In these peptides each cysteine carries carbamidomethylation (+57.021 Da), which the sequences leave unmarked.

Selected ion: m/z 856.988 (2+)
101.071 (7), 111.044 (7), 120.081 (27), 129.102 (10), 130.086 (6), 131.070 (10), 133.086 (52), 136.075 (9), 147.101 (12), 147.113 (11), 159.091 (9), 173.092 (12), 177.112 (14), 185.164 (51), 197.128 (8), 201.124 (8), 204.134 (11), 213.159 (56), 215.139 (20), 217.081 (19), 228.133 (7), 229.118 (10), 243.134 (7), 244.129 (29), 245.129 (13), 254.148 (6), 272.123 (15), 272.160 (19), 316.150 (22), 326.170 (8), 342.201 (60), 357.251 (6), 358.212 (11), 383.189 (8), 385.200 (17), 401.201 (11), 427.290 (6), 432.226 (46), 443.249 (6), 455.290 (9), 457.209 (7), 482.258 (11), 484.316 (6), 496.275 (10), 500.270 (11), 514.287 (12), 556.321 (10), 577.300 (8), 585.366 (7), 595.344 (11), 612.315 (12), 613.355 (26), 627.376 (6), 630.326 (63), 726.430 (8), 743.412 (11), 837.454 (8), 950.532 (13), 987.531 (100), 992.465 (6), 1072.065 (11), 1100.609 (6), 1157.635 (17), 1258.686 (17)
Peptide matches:
  LVEITGIPFLPTPMGK	firm, 99%
Modifications: none | Bonds covered: 11 of 15 | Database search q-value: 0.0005 | Observed mass: 1711.961 Da
What each peak is: 120.081 -> imm(F), 129.102 -> y1-H2O+, 130.086 -> y1-NH3+, 147.113 -> y1+, 185.164 -> a2+, 197.128 -> int(IT-H2O), 201.124 -> int(VE-CO), 204.134 -> y2+, 213.159 -> b2+, 215.139 -> int(IT), 229.118 -> int(VE), 243.134 -> int(EI), 245.129 -> int(PF), 342.201 -> b3+, 358.212 -> int(IPF), 401.201 -> int(EITG), 427.290 -> a4+, 432.226 -> y4+, 443.249 -> int(VEIT), 455.290 -> b4+, 595.344 -> b6-H2O+, 612.315 -> y6-H2O+, 613.355 -> b6+, 630.326 -> y6+, 743.412 -> y7+, 987.531 -> y9+, 1100.609 -> y10+, 1157.635 -> y11+, 1258.686 -> y12+
Probably mixed in: TAVAQDDISGDGTTSTVIFIGELMK [z=3] - 173.092 -> b2+, 272.160 -> b3+, 577.300 -> y5+, 837.454 -> y7+, 950.532 -> y8+

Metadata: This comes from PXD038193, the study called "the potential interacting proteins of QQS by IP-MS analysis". organism=Arabidopsis thaliana. Sample details: material: anthers; time: flower stage 12-15; genotype: QQS overexpression (35S:QQS-Flag); extract: anti-FLAG immunoprecipitation. Digestion enzyme: trypsin. Which instrument and fragmentation? LTQ and HCD.